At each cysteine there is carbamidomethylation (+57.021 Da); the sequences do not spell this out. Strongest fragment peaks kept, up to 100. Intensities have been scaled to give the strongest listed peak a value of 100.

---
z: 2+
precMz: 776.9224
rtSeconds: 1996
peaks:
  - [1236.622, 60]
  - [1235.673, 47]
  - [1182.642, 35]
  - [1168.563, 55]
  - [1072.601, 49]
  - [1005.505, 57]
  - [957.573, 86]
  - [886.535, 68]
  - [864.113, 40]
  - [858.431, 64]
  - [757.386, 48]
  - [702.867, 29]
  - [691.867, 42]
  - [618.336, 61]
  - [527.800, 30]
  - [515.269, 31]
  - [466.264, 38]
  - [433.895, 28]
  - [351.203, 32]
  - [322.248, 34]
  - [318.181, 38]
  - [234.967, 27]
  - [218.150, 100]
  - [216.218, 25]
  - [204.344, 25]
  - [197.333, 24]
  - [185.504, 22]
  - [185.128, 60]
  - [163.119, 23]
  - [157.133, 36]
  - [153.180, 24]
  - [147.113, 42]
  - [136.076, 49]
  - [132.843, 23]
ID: IGFYDAGKDGLVVAK
Chance of being right: 99%
Chemical formula: C72H113N17O21 | Theoretical neutral mass: 1551.8297 Da | Error: +0.4 ppm | Matched intensity: 46% | Source protein: YD repeat protein (Fjoh_0606, A5FMC0) | Location: 2508-2522 | Neutral mass: 1551.830 Da | Order not shown by the fragments: I1-G2, G7-V12
What each peak is: 136.076: Imm-Y, 147.113: y(1), 218.150: y(2), 318.181: b(3), 527.800: y(11)-18^2+, 618.336: y(12)^2+, 691.867: y(13)^2+, 886.535: y(9), 957.573: y(10), 1072.601: y(11), 1235.673: y(12), 1236.622: b(12)

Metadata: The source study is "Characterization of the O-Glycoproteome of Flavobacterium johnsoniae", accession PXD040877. Source organism: Flavobacterium johnsoniae UW101. Sample conditions: strain: UW101; extract: SDS-PAGE gel bands, trypsin digest. The enzyme used for digestion was trypsin. Acquired on Orbitrap Fusion Lumos.